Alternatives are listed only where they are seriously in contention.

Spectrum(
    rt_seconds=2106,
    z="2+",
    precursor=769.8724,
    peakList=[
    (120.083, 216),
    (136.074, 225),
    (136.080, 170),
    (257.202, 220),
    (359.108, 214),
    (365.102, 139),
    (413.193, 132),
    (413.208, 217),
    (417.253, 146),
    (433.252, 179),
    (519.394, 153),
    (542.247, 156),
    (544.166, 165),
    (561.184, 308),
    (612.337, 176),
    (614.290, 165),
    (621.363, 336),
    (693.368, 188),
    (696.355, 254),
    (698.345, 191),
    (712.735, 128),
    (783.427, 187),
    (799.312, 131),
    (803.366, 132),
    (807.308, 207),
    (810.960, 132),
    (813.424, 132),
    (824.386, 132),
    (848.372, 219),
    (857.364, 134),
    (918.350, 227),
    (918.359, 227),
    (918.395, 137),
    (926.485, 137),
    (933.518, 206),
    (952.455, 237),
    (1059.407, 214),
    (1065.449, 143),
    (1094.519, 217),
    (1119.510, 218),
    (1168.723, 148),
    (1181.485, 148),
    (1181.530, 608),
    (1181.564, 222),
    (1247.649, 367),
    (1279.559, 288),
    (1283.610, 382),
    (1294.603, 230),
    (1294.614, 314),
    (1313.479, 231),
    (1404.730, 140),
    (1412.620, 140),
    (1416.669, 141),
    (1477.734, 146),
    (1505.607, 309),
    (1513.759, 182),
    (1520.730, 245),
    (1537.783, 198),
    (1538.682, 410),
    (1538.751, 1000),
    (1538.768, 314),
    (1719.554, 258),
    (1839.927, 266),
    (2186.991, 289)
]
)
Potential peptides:
  FPLSDENDVFDKL: 0.99
Chemical formula: C70H103N15O24
Calculated monoisotopic mass: 1537.7300 Da
Intensity explained: 24%
Cleavages seen: 7 of 12
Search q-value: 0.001
Protein match: Interleukin-10 receptor subunit beta (IL10RB, Q08334)
Measured neutral mass: 1537.730 Da
Peak annotations:
120.083 → Imm-F
621.363 → y5
696.355 → y12^2
803.366 → b7
918.395 → b8
1094.519 → y9
1181.530 → y10
1279.559 → b11
1294.614 → y11
1538.751 → precursor

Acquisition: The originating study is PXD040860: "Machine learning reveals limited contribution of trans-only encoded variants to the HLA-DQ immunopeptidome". Sample origin: Homo sapiens. Conditions of this sample: run type: fraction series; strain: IHW09084; material: HLA-homozygous B lymphoblastoid cells; medium: RPMI with 15% fetal bovine serum and sodium pyruvate; extract: HLA-DQ-bound peptides (SPVL3 antibody affinity eluate); fraction: RP-HPLC fraction 24. No enzymatic digestion preceded the measurement of these peptides. MS/MS acquired on TripleTOF 5600.